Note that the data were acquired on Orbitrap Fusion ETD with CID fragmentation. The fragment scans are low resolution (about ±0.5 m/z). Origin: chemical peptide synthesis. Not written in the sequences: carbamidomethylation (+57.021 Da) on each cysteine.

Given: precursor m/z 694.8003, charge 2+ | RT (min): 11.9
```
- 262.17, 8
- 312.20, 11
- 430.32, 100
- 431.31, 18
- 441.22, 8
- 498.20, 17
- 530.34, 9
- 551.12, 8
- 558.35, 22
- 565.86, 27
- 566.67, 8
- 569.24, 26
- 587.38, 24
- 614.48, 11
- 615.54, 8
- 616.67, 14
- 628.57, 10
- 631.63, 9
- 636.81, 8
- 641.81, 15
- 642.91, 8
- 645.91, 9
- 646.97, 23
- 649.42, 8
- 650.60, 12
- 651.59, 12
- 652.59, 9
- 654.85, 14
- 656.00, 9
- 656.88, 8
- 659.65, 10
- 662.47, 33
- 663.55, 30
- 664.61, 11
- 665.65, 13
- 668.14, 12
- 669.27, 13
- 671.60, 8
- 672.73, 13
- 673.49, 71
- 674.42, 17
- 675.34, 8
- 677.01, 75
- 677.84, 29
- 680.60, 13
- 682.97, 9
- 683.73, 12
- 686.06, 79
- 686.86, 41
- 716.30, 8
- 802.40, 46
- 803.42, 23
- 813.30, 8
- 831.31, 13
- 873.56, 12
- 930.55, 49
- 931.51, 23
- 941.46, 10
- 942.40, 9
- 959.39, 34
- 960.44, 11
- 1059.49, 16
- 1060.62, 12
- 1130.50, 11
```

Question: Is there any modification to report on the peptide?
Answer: No, none to report.

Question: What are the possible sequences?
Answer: EEAEGAEDRQPAS
Confidence: highly likely

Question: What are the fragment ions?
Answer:
ion	m/z
y5	558.35
y6	673.49
y7	802.40
y8	873.56
y9	930.55
y10	1059.49
y10++	530.34
y11	1130.50
y11++	565.86
b6	587.38
b7	716.30
b8	831.31
b3-H2O	312.20
b4-H2O	441.22
b5-H2O	498.20
b6-H2O	569.24
b8-H2O	813.30
prec-H2O++	686.06
y6 iso1	674.42
y7 iso1	803.42
y9 iso1	931.51
y10 iso1	1060.62

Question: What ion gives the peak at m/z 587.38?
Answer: m/z 587.38 is labelled b6, which refers to the first 6 residues (EEAEGA), charge 1+.